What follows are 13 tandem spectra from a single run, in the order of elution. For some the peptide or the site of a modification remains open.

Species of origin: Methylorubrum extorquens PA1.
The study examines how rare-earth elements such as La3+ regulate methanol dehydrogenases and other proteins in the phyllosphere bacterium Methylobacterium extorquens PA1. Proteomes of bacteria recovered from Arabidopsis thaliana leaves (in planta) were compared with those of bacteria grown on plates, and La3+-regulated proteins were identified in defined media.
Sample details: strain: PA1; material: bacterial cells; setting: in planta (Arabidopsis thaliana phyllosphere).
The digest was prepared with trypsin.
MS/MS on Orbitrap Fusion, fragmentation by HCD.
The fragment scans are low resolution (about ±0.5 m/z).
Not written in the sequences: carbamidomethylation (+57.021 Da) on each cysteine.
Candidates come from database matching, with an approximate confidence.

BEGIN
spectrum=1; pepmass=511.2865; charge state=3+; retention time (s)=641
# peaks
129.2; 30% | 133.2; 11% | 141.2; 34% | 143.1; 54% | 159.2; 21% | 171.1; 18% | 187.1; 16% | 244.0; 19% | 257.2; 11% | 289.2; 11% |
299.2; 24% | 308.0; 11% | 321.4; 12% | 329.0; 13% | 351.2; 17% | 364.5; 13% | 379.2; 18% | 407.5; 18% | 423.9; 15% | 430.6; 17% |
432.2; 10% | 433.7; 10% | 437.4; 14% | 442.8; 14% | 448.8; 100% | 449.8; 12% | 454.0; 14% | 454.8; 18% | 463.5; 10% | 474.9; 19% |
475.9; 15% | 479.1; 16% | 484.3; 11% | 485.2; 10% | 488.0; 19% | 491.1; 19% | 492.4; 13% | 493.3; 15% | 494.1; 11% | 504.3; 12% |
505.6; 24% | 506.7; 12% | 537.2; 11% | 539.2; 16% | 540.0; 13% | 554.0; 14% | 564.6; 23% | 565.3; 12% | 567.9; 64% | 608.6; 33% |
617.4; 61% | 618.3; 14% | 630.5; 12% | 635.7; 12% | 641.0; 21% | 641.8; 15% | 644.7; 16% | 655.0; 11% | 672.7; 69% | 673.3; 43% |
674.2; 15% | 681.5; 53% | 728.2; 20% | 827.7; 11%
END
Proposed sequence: AVQVGHLVSHSNRK (confident, 99%)
Share of listed intensity explained: 23%
Measured neutral mass: 1530.838 Da
Annotation:
143.1,a2
299.2,b3
504.3,y4
539.2,y9++
567.9,y10++
617.4,y11++
681.5,y12++
728.2,y6

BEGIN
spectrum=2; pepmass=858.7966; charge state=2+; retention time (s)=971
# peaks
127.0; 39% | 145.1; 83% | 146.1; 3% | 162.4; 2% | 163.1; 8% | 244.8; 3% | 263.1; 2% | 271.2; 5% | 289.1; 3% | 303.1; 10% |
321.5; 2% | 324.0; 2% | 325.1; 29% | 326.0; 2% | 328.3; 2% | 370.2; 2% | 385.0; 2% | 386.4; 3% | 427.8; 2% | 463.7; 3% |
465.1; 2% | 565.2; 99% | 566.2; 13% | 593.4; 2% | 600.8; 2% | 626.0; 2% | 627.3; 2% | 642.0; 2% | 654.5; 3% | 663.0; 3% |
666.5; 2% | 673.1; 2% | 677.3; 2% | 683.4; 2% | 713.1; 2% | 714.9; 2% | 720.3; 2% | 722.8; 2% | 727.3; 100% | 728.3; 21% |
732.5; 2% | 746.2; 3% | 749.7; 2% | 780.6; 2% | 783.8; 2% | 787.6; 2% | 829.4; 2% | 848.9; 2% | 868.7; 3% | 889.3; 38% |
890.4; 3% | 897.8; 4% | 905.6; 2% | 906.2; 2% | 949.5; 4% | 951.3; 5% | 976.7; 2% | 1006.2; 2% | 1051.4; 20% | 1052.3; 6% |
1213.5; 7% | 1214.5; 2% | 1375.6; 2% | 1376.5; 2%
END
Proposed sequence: not identified
Measured neutral mass: 1715.579 Da

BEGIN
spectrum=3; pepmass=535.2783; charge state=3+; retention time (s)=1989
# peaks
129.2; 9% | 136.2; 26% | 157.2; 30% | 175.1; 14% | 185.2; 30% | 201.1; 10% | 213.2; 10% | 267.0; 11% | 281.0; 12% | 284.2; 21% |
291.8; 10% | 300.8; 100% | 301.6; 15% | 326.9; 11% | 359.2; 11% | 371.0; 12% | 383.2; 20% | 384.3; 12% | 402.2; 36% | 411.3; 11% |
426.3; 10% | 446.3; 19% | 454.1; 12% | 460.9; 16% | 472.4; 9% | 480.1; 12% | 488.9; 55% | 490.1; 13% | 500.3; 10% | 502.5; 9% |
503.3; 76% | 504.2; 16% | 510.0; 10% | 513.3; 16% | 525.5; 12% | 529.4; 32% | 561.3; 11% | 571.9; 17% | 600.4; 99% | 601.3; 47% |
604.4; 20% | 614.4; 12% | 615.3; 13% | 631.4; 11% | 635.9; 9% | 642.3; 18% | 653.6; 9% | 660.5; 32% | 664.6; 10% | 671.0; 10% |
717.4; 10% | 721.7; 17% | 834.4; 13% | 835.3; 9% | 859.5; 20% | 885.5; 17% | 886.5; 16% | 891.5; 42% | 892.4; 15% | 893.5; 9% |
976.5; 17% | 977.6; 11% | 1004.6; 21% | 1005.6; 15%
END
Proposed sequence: YNTRPSDGLPTGAVR (probable, 90%)
Share of listed intensity explained: 49%
Measured neutral mass: 1602.813 Da
Annotation:
157.2,y1-H2O
175.1,y1
300.8,y6++
402.2,y4
446.3,b8++
503.3,y5
504.2,y5 M+1
529.4,p-H2O+++
600.4,y6
601.3,y6 M+1
604.4,a5 or y12-H2O++
614.4,b5-H2O
615.3,b5-NH3
834.4,b7
885.5,y9
891.5,b8
892.4,b8 M+1
1004.6,b9
1005.6,b9 M+1

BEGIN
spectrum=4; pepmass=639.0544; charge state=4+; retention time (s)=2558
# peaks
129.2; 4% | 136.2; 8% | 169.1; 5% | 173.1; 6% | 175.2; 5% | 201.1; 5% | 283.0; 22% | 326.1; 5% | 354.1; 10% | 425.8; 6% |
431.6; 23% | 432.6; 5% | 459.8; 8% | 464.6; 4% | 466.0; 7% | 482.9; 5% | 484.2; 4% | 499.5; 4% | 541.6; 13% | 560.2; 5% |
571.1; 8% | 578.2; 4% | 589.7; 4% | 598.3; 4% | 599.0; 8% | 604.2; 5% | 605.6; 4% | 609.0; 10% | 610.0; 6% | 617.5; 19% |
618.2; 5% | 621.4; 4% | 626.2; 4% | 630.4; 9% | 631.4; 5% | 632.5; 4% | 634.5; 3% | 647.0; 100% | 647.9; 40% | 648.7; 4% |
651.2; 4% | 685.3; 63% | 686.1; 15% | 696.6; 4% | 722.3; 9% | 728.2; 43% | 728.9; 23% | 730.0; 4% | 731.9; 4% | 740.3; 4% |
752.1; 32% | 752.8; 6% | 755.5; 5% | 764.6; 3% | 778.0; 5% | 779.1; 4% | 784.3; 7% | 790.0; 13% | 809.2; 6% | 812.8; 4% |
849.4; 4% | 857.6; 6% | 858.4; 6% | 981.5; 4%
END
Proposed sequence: EGNAELNDRYVPNYGMTSGGPRR (confident, 98%)
Share of listed intensity explained: 54%
Measured neutral mass: 2552.188 Da
Annotation:
136.2,immonium Y
169.1,b2-H2O
175.2,y1
283.0,b3-H2O
354.1,b4-H2O
431.6,y12+++ or y8++
484.2,b5-NH3
541.6,y10++
571.1,y15+++
598.3,y11++
647.0,y12++
685.3,y18+++
696.6,y13++
728.2,b7 or y19+++
752.1,y20+++
778.0,y14++
790.0,y21+++
981.5,b9-H2O

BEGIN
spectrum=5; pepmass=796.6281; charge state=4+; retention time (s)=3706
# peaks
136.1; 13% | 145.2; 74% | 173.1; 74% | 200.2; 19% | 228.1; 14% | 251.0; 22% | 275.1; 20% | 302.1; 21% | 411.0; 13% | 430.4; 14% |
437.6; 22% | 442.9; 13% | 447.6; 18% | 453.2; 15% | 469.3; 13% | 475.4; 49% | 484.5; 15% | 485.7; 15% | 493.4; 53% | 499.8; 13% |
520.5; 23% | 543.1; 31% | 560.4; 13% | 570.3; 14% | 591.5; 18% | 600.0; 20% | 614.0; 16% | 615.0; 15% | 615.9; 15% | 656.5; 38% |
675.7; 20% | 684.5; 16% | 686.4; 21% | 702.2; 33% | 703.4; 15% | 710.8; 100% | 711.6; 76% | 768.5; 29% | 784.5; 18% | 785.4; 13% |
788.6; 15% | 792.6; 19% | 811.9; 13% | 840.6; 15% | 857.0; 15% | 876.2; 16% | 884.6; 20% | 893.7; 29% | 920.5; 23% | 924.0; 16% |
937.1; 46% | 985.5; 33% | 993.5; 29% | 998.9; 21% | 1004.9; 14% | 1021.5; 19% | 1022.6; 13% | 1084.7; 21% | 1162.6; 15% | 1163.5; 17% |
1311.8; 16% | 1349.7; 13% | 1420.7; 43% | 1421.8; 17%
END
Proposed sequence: none found
Measured neutral mass: 3182.483 Da

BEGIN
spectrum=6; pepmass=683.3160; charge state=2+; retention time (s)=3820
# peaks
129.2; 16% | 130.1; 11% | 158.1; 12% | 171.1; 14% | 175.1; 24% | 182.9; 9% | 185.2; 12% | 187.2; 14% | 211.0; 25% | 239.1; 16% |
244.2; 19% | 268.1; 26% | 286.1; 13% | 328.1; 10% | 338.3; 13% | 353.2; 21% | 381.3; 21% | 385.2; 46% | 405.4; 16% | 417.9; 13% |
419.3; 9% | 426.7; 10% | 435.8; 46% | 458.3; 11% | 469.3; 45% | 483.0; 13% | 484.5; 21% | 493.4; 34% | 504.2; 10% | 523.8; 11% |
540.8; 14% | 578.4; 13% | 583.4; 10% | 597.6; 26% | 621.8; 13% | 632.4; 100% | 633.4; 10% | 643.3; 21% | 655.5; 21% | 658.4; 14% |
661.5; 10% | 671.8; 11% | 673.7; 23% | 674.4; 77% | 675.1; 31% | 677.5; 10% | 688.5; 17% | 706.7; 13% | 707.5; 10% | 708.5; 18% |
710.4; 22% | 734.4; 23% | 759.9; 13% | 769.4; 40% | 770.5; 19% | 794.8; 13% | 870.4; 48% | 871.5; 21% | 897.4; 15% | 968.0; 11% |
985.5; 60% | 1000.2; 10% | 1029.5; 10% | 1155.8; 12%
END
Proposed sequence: unidentified
Measured neutral mass: 1364.617 Da

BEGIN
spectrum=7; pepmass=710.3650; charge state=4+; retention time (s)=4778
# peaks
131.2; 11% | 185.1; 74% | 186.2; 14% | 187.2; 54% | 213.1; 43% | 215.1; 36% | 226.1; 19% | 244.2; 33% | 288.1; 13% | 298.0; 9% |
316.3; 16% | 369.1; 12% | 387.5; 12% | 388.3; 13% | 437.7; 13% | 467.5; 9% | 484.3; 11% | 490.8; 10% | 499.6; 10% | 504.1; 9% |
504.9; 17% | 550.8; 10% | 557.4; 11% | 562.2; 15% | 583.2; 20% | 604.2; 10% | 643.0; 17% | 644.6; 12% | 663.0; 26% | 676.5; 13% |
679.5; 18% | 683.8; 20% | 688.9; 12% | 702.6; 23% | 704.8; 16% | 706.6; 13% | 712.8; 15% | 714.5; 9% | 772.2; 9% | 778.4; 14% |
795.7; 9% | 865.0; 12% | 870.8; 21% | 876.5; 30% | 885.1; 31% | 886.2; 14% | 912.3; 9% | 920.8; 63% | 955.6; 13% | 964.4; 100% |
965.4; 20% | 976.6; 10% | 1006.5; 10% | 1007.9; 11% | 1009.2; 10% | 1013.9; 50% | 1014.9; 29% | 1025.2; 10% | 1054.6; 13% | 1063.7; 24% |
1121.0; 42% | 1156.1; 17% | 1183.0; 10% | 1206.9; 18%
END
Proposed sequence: no reliable match
Measured neutral mass: 2837.431 Da

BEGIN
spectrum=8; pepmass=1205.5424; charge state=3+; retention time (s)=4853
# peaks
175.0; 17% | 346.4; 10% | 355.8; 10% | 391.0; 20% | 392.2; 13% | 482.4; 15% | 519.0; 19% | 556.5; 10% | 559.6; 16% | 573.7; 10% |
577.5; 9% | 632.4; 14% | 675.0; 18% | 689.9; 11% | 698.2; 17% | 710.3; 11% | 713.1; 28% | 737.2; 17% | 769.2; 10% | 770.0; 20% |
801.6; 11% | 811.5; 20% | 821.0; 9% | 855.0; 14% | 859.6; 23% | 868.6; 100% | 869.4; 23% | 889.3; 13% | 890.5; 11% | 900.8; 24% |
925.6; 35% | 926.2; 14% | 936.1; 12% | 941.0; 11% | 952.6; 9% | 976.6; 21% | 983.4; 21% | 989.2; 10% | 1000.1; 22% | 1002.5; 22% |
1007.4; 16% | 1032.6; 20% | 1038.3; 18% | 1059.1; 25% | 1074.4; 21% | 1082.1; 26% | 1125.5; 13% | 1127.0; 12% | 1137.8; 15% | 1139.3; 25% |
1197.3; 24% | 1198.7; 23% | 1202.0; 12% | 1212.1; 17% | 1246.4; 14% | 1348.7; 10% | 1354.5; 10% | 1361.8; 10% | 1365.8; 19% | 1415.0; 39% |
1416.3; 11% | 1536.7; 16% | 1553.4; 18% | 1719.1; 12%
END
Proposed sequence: unassigned
Measured neutral mass: 3613.605 Da

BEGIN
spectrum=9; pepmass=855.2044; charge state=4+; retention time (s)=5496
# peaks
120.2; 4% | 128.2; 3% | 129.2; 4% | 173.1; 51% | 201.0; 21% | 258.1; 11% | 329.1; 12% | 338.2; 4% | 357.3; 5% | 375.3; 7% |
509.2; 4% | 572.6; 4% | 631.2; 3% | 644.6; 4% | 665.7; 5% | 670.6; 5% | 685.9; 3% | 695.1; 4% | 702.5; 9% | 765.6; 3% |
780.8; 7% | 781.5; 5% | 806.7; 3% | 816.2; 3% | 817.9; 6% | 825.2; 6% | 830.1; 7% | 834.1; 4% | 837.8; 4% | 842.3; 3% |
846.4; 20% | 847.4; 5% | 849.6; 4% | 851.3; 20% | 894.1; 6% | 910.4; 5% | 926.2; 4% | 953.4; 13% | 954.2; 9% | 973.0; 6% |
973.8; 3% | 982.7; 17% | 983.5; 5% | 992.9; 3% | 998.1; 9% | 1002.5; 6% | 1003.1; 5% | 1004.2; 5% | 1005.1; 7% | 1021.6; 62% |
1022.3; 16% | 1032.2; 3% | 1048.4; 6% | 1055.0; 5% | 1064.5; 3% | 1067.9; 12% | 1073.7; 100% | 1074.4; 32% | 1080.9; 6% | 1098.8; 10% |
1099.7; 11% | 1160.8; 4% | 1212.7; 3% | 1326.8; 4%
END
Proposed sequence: no confident match
Measured neutral mass: 3416.788 Da

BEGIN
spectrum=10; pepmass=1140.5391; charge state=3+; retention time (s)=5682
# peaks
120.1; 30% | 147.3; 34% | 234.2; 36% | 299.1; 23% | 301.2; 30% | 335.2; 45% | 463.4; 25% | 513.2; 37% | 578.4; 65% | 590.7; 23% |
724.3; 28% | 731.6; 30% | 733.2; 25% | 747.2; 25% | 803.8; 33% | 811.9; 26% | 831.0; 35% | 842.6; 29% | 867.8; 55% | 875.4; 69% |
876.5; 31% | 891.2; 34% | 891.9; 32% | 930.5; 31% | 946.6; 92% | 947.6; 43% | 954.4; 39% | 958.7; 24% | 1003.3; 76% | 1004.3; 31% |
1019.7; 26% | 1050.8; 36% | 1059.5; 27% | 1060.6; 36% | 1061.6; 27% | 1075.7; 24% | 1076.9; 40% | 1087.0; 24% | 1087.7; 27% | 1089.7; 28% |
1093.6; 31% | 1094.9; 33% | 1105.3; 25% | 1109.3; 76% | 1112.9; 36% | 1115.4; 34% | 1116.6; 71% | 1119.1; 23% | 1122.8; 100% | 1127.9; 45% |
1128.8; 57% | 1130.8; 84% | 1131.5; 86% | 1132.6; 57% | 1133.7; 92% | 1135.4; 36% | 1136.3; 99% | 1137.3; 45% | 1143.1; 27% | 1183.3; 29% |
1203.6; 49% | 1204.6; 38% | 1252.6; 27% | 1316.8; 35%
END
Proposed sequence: TGVNSLM[Oxidation]GVAPTAQDFVTQAVISDM[Oxidation]FEDQTSK (probable, 90%)
Share of listed intensity explained: 33%
Measured neutral mass: 3418.595 Da
Annotation:
120.1,immonium F
147.3,y1
234.2,y2
335.2,y3
463.4,y4
578.4,y5
803.8,b16++
875.4,b9
876.5,b9 M+1
946.6,b10
947.6,b10 M+1
958.7,b19-H2O++
1003.3,b20++
1109.3,b22++
1116.6,y9
1203.6,y10
1204.6,y10 M+1
1316.8,y11

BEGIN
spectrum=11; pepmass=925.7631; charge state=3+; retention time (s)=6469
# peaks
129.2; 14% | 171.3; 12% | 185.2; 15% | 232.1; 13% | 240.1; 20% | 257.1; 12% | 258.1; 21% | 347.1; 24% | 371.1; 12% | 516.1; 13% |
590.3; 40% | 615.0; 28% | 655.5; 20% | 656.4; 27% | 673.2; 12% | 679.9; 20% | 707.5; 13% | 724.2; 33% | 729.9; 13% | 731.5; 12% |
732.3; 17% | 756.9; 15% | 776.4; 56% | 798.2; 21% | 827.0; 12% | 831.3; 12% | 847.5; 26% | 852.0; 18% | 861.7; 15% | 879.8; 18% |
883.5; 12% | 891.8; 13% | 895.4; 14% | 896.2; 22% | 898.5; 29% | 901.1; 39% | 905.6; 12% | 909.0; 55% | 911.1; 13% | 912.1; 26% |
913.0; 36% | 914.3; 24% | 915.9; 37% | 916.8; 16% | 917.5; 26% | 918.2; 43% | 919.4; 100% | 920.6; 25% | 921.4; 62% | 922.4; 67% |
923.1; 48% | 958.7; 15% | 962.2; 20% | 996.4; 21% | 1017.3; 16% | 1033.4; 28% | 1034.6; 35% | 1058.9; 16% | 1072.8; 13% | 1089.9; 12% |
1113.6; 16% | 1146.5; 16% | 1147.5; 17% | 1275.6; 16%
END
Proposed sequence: EQFNLDDLGLEVGQALADAGEGADDRG (probable, 90%)
Share of listed intensity explained: 23%
Measured neutral mass: 2774.267 Da
Annotation:
232.1,y2
240.1,b2-H2O
258.1,b2
347.1,y3
590.3,y6
673.2,y14++
776.4,y8
847.5,y9
898.5,b17-H2O++
901.1,y19++
962.2,y10
1033.4,y11
1072.8,y22++
1146.5,y12

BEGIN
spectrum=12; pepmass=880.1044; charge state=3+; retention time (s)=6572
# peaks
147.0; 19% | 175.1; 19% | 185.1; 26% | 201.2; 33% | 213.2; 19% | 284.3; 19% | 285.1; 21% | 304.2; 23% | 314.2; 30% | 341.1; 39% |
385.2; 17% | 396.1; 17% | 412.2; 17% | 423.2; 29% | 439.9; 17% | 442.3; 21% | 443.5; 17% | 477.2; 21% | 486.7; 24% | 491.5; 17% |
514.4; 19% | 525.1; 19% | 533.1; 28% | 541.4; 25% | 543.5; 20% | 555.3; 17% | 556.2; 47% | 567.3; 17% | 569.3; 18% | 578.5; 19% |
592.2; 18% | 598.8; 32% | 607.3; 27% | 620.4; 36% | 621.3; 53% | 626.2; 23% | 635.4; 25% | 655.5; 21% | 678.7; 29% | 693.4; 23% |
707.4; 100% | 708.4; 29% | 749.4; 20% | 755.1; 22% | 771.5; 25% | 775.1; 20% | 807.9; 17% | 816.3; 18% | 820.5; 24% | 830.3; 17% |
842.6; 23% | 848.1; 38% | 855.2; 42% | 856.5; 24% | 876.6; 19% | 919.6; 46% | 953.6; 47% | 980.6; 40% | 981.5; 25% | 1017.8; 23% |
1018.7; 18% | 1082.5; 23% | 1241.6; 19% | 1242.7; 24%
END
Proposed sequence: AESAALVETVLAEICTCLSSGETVK (probable, 90%)
Share of listed intensity explained: 31%
Measured neutral mass: 2637.291 Da
Annotation:
147.0,y1
201.2,b2
412.2,b5-H2O
541.4,y10++
578.5,b12++
620.4,y6
621.3,y11++
707.4,y7
708.4,y7 M+1
771.5,b8
820.5,y8
953.6,b10-H2O
980.6,y9
981.5,y9 M+1
1241.6,y11

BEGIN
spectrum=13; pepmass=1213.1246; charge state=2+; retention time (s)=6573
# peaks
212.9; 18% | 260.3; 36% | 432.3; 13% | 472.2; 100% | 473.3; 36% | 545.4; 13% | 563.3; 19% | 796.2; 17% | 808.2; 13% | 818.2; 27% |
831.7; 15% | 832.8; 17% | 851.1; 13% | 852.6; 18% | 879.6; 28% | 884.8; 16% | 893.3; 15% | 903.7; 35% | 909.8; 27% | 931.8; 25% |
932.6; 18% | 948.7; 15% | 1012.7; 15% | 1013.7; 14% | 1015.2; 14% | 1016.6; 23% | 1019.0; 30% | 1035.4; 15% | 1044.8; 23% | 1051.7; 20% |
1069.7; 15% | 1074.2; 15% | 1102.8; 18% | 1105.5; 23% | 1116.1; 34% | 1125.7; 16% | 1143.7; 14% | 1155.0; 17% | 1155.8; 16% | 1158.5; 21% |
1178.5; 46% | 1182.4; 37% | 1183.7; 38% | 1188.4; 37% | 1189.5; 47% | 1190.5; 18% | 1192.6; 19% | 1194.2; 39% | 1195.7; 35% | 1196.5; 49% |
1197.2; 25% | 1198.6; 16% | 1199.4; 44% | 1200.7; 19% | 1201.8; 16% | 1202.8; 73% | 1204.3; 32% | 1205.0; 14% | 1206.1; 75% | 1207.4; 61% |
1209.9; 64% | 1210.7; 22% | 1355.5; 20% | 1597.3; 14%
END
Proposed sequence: GCPTFGPLGPWLVTLDEIPDLK (possible, 60%)
Measured neutral mass: 2424.235 Da
Annotation:
260.3,y2
472.2,y4
473.3,y4 M+1
545.4,b5-H2O
563.3,b5
903.7,y16++
1125.7,y10-NH3
1204.3,p-H2O++